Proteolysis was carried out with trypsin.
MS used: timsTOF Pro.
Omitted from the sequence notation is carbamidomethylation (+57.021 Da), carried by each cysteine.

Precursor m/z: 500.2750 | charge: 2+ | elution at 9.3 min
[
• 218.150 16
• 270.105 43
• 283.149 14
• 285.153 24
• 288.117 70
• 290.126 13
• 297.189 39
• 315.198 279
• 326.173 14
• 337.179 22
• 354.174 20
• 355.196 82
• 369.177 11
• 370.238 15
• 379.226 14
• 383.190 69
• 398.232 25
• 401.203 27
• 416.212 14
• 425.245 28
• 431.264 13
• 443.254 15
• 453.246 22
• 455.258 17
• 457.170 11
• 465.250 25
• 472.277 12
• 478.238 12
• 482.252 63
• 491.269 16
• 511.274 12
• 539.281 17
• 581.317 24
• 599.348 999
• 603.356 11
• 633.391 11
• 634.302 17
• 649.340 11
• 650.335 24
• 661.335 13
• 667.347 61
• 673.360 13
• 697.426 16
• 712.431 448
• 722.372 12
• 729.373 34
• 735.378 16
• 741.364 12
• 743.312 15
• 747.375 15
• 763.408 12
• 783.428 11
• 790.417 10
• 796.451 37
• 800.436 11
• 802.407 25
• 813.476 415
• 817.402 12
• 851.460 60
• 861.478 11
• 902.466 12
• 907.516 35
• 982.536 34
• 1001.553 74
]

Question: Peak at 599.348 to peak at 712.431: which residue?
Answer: The observed gap, 113.083, agrees with the residue mass of leucine or isoleucine (L/I), 113.084.

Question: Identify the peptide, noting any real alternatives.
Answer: GETLVGQPAK 0.99

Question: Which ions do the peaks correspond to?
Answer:
218.150 → y2
315.198 → y3
443.254 → y4
599.348 → y6
712.431 → y7
813.476 → y8
288.117 → b3
401.203 → b4
297.189 → y3-H2O
425.245 → y4-H2O
796.451 → y8-NH3
398.232 → y8-H2O^2+
270.105 → b3-H2O
383.190 → b4-H2O
482.252 → b5-H2O
539.281 → b6-H2O
667.347 → b7-H2O
491.269 → precursor-H2O^2+
285.153 → internal-VGQ
354.174 → internal-GQPA

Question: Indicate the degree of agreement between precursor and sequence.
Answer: The expected m/z is 500.2771, making the error -4.2 ppm.

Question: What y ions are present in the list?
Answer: y2, y3, y4, y6, y7 and y8.

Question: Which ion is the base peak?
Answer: The signal at m/z 599.348 corresponds to y6, namely the last 6 residues (VGQPAK), charge 1+.

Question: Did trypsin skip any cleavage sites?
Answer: Zero missed sites.